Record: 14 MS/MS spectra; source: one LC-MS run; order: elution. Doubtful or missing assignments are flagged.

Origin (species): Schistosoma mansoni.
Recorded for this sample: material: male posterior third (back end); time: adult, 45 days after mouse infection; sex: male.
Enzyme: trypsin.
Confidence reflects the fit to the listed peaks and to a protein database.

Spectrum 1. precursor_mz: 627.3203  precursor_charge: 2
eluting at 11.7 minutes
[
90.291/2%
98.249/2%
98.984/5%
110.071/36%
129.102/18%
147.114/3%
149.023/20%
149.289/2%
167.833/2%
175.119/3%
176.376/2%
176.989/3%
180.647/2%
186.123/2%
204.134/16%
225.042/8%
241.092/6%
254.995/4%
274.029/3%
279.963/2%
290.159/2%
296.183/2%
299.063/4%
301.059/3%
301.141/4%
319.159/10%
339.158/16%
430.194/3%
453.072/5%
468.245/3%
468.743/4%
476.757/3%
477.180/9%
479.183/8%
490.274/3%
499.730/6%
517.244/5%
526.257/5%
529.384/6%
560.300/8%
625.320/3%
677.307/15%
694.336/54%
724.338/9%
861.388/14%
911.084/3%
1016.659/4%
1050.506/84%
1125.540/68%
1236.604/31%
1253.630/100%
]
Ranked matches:
  RRHEDIQDGK, 0.90
Explained peaks:
110.071 immonium H
129.102 y1-H2O
147.114 y1
186.123 y2-H2O
204.134 y2
296.183 b2-NH3
319.159 y3
339.158 b5-NH3++
430.194 y4-NH3
468.245 b7++
517.244 b8-NH3++
560.300 y5
677.307 b5-NH3
694.336 b5
1050.506 b8
1253.630 prec

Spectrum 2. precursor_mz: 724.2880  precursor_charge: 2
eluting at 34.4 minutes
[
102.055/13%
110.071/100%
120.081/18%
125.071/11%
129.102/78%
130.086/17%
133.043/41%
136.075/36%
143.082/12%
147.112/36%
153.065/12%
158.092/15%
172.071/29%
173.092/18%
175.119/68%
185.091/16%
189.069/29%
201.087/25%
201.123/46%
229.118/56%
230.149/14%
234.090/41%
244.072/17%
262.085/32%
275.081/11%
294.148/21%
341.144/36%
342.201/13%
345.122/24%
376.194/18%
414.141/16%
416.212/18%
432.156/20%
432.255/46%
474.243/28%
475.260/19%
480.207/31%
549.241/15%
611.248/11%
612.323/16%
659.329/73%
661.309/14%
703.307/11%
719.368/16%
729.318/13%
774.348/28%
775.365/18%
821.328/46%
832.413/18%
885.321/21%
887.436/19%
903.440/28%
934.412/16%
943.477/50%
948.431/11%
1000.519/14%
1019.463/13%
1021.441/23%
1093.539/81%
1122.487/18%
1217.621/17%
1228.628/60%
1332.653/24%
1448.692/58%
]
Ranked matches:
  C[Carbamidomethyl]TTSIC[Carbamidomethyl]NMGEM[Oxidation]K, 0.99
Explained peaks:
102.055 immonium E
129.102 y1-H2O
130.086 y1-NH3
133.043 a1
147.112 y1
230.149 y2-CH4SO
234.090 a2
244.072 b2-H2O
262.085 b2
294.148 y2
345.122 b3-H2O
416.212 y4-CH4SO
432.156 b4-H2O
480.207 y4
611.248 y5
821.328 y7-CH4SO
885.321 y7
934.412 y8-CH4SO
1021.441 y9-CH4SO
1122.487 y10-CH4SO

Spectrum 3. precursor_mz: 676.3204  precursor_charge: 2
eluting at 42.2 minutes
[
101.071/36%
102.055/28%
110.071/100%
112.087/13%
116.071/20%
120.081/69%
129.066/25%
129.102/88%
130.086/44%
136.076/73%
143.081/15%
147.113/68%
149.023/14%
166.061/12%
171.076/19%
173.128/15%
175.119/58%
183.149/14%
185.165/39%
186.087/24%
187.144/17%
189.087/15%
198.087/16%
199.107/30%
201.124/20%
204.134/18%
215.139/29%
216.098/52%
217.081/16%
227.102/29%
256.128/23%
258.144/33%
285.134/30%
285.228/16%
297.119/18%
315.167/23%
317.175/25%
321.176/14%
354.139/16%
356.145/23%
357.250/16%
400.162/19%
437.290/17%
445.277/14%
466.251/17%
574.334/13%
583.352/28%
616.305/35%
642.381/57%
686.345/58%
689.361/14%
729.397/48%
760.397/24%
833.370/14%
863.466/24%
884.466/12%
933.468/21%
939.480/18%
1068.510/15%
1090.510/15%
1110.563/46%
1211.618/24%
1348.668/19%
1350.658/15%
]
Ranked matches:
  TDNEYSPPTTVK, 0.90
Explained peaks:
102.055 immonium E
129.102 y1-H2O
130.086 y1-NH3
136.076 immonium Y
147.113 y1
189.087 a2
217.081 b2
642.381 y6

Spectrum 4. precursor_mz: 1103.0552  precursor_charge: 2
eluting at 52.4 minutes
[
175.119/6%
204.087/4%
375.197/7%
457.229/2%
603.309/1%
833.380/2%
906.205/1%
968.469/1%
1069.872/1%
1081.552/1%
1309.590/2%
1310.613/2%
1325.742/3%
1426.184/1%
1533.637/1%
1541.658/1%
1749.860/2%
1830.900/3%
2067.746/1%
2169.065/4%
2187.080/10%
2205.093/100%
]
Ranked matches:
  HYRPTIKPTTGFSASADAER, 0.60
  none of these, 0.40
Explained peaks:
175.119 y1
375.197 y3
457.229 b3
1309.590 y13
1830.900 b17
2205.093 prec

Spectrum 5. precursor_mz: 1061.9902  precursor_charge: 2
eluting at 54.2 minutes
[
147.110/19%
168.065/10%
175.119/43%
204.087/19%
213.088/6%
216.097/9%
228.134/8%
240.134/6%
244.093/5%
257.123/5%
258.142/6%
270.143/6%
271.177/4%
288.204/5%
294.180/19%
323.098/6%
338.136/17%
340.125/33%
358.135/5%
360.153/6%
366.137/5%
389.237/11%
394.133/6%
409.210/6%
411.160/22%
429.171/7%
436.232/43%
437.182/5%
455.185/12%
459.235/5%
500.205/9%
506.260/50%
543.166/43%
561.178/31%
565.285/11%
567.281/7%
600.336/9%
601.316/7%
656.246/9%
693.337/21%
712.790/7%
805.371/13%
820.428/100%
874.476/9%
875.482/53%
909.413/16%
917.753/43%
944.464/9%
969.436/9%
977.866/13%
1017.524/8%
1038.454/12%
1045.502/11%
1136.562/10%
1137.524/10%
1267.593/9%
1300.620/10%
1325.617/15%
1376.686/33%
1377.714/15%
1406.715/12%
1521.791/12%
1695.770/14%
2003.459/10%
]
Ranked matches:
  ENNAAALNTSVETDQTESTK, 0.98
Explained peaks:
147.110 y1
216.097 a2
244.093 b2
257.123 internal-NAA
340.125 b3-H2O
358.135 b3
411.160 b4-H2O
429.171 b4
500.205 b5
565.285 y5
693.337 y6
909.413 y8
969.436 b10-NH3
1038.454 y9
1137.524 y10
1325.617 y12

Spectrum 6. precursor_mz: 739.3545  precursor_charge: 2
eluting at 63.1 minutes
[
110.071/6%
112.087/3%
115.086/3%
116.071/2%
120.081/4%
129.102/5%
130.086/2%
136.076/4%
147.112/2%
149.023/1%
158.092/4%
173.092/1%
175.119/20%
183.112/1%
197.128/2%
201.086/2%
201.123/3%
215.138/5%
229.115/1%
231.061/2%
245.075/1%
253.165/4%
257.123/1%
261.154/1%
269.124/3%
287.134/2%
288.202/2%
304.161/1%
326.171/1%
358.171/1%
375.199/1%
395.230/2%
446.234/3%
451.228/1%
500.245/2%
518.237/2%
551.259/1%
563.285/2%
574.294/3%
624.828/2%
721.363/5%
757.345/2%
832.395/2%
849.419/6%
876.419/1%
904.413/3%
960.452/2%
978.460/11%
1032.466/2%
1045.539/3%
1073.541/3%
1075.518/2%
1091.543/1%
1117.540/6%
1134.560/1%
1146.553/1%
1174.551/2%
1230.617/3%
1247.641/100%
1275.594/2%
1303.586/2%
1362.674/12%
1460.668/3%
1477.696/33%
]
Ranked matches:
  DDLREQFQAAER, 0.99
Explained peaks:
112.087 immonium R-NH3
120.081 immonium F
158.092 y1-NH3
173.092 internal-AE-CO
175.119 y1
201.086 internal-AE
201.123 internal-DL-CO
229.115 internal-DL
231.061 b2
287.134 y2-NH3
304.161 y2
358.171 y3-NH3
375.199 y3
446.234 y4
500.245 b4
574.294 y5
721.363 y6
757.345 b6
832.395 y7-NH3
849.419 y7
876.419 a7
904.413 b7
960.452 y8-H2O
978.460 y8
1032.466 b8
1117.540 y9-NH3
1134.560 y9
1146.553 a10
1174.551 b10
1230.617 y10-NH3
1247.641 y10
1275.594 a11
1303.586 b11
1362.674 y11
1477.696 prec

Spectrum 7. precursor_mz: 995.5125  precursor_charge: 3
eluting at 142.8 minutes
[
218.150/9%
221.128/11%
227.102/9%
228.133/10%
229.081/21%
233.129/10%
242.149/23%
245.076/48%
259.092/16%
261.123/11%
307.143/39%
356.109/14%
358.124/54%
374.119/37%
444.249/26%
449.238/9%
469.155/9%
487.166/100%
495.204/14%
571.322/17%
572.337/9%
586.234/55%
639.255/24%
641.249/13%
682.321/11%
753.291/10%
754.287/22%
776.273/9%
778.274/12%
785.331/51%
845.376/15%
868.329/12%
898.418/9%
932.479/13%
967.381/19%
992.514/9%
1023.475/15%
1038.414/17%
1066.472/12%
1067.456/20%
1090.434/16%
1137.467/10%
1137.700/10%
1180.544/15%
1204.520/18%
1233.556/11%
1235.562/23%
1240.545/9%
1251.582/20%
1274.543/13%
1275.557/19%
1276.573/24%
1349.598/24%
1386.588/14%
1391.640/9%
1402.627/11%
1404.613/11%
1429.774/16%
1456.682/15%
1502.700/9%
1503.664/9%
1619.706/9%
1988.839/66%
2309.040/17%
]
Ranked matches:
  IQLSENLWNC[Carbamidomethyl]DC[Carbamidomethyl]SVKPLIELKPEAK, 0.60
  none of these, 0.40
Explained peaks:
218.150 y2
242.149 b2
444.249 y4
572.337 y5
992.514 y17-NH3++
1137.700 y10

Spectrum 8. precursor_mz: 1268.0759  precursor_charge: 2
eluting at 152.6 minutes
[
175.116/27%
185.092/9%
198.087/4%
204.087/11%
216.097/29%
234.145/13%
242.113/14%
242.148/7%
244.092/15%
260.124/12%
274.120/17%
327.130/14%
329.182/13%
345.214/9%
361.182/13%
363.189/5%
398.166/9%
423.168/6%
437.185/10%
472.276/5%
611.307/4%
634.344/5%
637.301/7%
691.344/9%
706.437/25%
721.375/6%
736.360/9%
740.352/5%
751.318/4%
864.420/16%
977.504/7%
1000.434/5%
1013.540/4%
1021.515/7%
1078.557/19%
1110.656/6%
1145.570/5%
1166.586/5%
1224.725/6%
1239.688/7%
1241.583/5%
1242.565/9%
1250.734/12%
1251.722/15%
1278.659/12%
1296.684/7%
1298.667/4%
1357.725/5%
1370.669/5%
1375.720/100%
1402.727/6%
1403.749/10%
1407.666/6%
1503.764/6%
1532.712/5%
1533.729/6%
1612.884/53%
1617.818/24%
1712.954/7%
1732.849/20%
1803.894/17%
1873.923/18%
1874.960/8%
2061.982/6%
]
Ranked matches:
  DQTASELEEYKIQMEETFESK, 0.90
Explained peaks:
216.097 a2
234.145 y2
244.092 b2
327.130 b3-H2O
363.189 y3
398.166 b4-H2O
611.307 y5
740.352 y6
1000.434 y8
1241.583 y10
1407.666 b12
1532.712 y12

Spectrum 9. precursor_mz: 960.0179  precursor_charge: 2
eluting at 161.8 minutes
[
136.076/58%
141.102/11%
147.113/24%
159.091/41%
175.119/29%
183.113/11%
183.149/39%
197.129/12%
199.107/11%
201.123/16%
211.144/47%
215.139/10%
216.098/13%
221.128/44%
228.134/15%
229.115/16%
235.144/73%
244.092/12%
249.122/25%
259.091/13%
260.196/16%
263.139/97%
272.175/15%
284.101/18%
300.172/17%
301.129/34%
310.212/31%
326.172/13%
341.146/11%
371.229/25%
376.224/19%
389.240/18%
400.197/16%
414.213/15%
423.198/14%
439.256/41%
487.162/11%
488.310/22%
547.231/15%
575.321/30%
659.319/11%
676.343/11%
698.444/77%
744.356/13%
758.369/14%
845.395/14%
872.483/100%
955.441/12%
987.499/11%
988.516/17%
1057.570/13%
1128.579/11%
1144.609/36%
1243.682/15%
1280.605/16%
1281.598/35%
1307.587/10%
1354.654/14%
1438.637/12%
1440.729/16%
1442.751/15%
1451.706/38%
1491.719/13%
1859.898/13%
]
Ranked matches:
  VYIWNVSTEEPLVEIK, 0.90
Explained peaks:
136.076 immonium Y
147.113 y1
159.091 immonium W
235.144 a2
260.196 y2
263.139 b2
310.212 internal-PLV
371.229 y3-H2O
376.224 b3
389.240 y3
400.197 internal-WNV
414.213 internal-IWN
439.256 internal-EPLV
488.310 y4
659.319 b5-NH3
676.343 b5
698.444 y6
1057.570 y9
1144.609 y10
1243.682 y11

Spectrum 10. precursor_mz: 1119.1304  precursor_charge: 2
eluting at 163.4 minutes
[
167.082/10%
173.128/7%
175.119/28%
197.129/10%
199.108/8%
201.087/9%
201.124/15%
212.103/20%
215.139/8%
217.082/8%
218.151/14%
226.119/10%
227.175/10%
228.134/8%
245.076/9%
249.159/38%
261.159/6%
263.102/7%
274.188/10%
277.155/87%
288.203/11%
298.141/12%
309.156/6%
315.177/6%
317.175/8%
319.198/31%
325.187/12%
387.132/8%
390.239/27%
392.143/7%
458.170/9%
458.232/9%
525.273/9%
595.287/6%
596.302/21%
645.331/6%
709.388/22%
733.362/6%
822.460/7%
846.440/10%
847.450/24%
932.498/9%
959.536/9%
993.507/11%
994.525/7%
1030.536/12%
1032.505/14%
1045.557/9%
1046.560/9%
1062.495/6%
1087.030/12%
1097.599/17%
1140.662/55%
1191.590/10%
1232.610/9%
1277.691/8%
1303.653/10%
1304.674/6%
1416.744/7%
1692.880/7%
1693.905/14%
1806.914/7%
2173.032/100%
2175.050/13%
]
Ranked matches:
  LYILSGEALHPNIAEALITAK, 0.90
Explained peaks:
201.124 y2-NH3
218.151 y2
249.159 a2
277.155 b2
319.198 y3
325.187 internal-PNI
390.239 b3
596.302 internal-PNIAEA
847.450 b8
1097.599 b10
1140.662 y11

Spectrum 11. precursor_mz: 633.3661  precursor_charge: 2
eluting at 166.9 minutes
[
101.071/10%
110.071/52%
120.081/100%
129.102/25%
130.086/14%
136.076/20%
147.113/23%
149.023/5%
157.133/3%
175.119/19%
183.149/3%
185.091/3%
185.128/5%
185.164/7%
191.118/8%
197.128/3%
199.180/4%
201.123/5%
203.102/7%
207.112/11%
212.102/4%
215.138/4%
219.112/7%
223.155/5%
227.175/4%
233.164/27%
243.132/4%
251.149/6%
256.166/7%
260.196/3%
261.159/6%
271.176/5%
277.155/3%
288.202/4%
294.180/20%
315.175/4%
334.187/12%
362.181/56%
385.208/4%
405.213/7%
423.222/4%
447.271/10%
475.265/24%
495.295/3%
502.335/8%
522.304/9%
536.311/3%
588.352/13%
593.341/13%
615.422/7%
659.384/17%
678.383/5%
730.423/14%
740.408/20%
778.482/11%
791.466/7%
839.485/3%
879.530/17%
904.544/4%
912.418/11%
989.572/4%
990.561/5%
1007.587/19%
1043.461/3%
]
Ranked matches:
  [Gln->pyro-Glu]-QIHLLAALEFK, 0.99
Explained peaks:
101.071 immonium Q
110.071 immonium H
120.081 immonium F
129.102 y1-H2O
130.086 y1-NH3
147.113 y1
157.133 internal-LA-CO
185.128 internal-LA
197.128 a2
199.180 internal-LL-CO
207.112 b2-H2O
215.138 internal-LE-CO
223.155 internal-IH-CO
227.175 internal-LL
243.132 internal-LE
251.149 internal-IH
256.166 internal-LAA
277.155 y2-NH3
294.180 y2
334.187 a3
362.181 b3
385.208 internal-AALE
405.213 y3-H2O
423.222 y3
447.271 a4
475.265 b4
536.311 y4
588.352 b5
659.384 b6
678.383 y6
730.423 b7
791.466 y7
904.544 y8

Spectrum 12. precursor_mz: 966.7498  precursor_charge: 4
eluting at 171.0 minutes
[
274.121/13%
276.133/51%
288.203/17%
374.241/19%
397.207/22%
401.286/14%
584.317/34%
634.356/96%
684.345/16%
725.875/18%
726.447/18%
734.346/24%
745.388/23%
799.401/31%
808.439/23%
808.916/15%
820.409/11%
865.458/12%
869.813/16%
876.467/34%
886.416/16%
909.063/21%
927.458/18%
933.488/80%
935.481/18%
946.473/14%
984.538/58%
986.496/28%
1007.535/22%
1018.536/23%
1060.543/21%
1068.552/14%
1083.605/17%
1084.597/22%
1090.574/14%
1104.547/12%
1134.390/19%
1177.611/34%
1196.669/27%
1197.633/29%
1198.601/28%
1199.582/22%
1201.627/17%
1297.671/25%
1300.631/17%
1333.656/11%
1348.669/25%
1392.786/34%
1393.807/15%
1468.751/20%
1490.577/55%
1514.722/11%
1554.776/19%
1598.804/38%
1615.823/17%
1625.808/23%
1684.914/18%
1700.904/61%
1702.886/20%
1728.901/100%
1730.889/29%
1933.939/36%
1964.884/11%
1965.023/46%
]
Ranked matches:
  FQPGIELAARPNSFNTFIHVATFQSTINQPYINK, 0.60
  none of these, 0.40
Explained peaks:
276.133 b2
374.241 y3
397.207 internal-PGIE
634.356 y5
745.388 y6-NH3
876.467 y7
1083.605 b10
1090.574 y9
1177.611 y10
1197.633 b22-H2O++
1333.656 y23-H2O++
1615.823 b29++
1625.808 b15-NH3

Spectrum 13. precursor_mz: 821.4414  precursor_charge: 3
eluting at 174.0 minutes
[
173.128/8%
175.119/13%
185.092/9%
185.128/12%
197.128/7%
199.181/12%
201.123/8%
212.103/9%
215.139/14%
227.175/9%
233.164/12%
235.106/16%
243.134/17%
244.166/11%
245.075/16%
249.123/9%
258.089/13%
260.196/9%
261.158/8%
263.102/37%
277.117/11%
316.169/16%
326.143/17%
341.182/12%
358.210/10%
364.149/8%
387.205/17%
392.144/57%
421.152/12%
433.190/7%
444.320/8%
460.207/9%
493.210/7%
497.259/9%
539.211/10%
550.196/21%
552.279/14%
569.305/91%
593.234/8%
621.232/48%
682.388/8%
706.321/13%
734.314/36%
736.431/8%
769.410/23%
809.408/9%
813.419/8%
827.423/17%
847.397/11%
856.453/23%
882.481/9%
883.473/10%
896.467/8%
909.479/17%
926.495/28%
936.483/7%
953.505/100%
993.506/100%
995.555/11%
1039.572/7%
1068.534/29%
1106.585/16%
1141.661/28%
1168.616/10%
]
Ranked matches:
  LLNQQTEVLELLDPSSLPNNPK, 0.99
Explained peaks:
199.181 a2
227.175 b2
244.166 y2
326.143 internal-PNN
341.182 y3-NH3
358.210 y3
552.279 y5-NH3
569.305 y5
682.388 y6
809.408 b7-H2O
827.423 b7
856.453 y8
926.495 b8
936.483 y9-NH3
953.505 y9
1039.572 b9
1068.534 y10
1168.616 b10

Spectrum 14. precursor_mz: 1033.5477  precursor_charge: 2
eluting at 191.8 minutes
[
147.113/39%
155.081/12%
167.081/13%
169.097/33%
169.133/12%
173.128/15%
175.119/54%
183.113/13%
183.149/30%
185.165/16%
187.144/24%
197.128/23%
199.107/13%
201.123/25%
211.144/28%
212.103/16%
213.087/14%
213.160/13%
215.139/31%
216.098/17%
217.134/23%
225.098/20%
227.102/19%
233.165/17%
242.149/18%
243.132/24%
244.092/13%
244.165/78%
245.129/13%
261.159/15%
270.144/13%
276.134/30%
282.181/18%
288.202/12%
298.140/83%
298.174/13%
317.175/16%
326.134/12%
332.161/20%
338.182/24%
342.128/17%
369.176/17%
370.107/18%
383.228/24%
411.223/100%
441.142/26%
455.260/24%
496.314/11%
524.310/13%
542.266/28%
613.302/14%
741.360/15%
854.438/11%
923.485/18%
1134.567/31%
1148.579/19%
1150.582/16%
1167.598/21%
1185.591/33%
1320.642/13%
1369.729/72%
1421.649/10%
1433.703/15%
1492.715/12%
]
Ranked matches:
  LPAELMAQFTTLEYTIPK, 0.90
Explained peaks:
147.113 y1
183.149 a2
211.144 b2
244.165 y2
282.181 b3
298.140 internal-PAE
383.228 a4
411.223 b4
496.314 a5
524.310 b5
542.266 internal-PAELM
613.302 internal-PAELMA
854.438 b8
1185.591 b11-H2O